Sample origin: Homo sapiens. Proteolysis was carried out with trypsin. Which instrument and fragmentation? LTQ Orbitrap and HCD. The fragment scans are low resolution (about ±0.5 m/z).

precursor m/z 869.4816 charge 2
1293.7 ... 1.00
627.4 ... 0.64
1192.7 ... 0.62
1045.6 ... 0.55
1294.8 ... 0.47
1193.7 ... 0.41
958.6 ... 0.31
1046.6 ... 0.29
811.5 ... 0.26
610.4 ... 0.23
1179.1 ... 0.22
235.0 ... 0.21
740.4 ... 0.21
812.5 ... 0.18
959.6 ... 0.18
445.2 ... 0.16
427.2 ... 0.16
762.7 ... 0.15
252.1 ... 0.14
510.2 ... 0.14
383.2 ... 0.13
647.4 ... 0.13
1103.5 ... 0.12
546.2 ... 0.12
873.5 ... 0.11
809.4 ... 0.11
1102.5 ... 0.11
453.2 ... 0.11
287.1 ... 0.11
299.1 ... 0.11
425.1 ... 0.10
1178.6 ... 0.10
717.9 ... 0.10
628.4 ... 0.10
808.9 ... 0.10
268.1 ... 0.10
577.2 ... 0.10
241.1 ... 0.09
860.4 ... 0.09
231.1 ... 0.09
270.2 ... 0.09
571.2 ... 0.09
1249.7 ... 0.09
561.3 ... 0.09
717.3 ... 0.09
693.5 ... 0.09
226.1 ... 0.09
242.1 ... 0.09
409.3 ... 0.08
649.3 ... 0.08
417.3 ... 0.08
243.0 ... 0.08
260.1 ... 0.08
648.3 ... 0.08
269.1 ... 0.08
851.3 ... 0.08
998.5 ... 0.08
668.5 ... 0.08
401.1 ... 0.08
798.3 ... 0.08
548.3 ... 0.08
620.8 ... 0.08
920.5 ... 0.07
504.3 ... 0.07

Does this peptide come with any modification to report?
No.

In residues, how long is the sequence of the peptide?
16 residues long.

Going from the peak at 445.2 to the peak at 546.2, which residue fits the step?
The two peaks differ by 101.0; this matches threonine (T), residue mass 101.0.

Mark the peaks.
260.1 b3
287.1 y2-NH3
299.1 b4-H2O
417.3 y3
427.2 b5-H2O
445.2 b5
546.2 b6
610.4 y5-NH3
627.4 y5
628.4 y5 13C
647.4 y11++
693.5 b7
717.9 b14++
740.4 y6
811.5 y7
860.4 p-H2O++
958.6 y8
959.6 y8 13C
998.5 b10
1045.6 y9
1046.6 y9 13C
1192.7 y10
1193.7 y10 13C
1293.7 y11
1294.8 y11 13C

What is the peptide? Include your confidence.
TGTGKTFSFAIPLIER 0.99